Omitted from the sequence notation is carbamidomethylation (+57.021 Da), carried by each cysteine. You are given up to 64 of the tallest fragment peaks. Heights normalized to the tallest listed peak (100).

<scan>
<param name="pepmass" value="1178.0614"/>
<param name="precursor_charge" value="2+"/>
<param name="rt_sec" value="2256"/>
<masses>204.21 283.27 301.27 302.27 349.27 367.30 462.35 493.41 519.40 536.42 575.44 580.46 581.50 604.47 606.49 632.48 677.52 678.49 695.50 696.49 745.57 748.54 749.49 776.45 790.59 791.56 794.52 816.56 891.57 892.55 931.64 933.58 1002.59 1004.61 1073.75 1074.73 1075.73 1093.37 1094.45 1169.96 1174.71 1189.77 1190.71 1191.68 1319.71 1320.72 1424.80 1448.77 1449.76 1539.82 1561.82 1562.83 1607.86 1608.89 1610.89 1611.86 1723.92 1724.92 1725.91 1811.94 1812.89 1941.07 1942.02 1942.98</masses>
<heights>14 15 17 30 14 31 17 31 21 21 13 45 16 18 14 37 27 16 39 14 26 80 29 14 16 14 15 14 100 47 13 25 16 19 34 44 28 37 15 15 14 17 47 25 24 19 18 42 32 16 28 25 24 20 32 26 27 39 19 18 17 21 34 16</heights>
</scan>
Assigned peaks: 891.57 y(9), 892.55 y(9) isotope, 1190.71 y(12), 580.46 y(6), 1448.77 y(14), 1724.92 y(16), 695.50 y(7), 1093.37 y(20)(2+), 1449.76 y(14) isotope, 367.30 y(3), 302.27 b(3), 1561.82 y(15) or b(14), 677.52 y(7)-H2O, 1191.68 y(12) isotope, 1319.71 y(13), 1941.07 y(18), 1725.91 y(16) isotope, 1320.72 y(13) isotope, 1811.94 y(17), 1812.89 y(17) isotope, 581.50 y(6) isotope, 1002.59 y(10)-NH3, 794.52 y(8) or b(7), 696.49 y(7) isotope, 204.21 y(2), 349.27 y(3)-H2O, 776.45 b(7)-H2O or y(8)-H2O
Shortlist:
  GLMIESYIEEGNQPVDGGVYGK (99%)
Monoisotopic mass: 2354.1100 Da
Intensity explained: 48%
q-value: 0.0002
Order not fixed by the main ion series: G1-L2, Y7-I8, G11-Q13, P14-V15, G17-V19, G21-K22

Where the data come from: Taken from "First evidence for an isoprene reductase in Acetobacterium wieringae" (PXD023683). Pooled cell aggregates bead-beaten, 30 kDa filter washed, FASP with DTT/iodoacetamide and trypsin; nanoLC C18 30 min gradient, Orbitrap Fusion Lumos positive ESI data-dependent acquisition, label-free. Conditions of this sample: organism: enrichment culture (Acetobacterium wieringae and Comamonas sp.); material: cells; medium: H2/bicarbonate minimal medium; treatment: isoprene; time: 10 days. Proteolytic enzyme: trypsin. Run on Orbitrap Fusion Lumos, fragmented with HCD. Expect fragment mass errors of up to 0.5 m/z.